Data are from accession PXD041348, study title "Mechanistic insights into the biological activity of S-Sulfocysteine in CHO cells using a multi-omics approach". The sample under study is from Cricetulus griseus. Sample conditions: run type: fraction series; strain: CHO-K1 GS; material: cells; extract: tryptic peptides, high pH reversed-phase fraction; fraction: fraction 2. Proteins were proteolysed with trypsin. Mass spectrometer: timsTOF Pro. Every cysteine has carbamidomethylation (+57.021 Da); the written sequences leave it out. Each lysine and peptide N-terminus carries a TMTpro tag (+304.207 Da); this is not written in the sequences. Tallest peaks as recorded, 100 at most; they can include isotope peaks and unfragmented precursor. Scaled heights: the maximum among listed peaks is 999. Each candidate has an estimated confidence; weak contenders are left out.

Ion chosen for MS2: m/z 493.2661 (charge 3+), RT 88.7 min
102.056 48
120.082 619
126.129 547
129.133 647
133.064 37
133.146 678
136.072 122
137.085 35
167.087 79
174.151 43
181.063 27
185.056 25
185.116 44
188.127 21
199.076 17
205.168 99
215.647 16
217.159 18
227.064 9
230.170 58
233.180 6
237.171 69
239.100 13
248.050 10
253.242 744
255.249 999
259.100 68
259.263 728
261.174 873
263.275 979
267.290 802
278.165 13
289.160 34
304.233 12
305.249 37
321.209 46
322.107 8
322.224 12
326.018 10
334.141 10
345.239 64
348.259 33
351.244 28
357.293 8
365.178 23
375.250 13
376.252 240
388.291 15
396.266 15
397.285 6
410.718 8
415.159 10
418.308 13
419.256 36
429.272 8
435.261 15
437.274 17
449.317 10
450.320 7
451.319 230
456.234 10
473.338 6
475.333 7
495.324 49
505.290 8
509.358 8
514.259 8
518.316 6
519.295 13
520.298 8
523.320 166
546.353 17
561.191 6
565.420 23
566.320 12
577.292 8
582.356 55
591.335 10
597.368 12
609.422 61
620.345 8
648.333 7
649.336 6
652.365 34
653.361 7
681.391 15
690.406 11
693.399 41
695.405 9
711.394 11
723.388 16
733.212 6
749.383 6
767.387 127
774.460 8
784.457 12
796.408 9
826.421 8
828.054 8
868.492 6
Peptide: AFEDEMK
Posterior probability: 99%
Also possible: nothing close
Mods: only the fixed ones; Chemical formula: C53[13C]14H106N10[15N]4O20S; Share of listed intensity explained: 34%; Bonds covered: 6 of 6
Ions assigned:
| m/z | ion |
|---|---|
| 133.146 | reporter ion |
| 129.133 | reporter ion |
| 120.082 | immonium F |
| 126.129 | reporter ion |
| 376.252 | b1 |
| 451.319 | y1 |
| 523.320 | b2 |
| 767.387 | b4 |
| 582.356 | y2 |
| 495.324 | a2 |
| 102.056 | immonium E |
| 693.399 | y3-H2O |
| 652.365 | b3 |
| 348.259 | a1 |
| 711.394 | y3 |
| 826.421 | y4 |
| 749.383 | b4-H2O |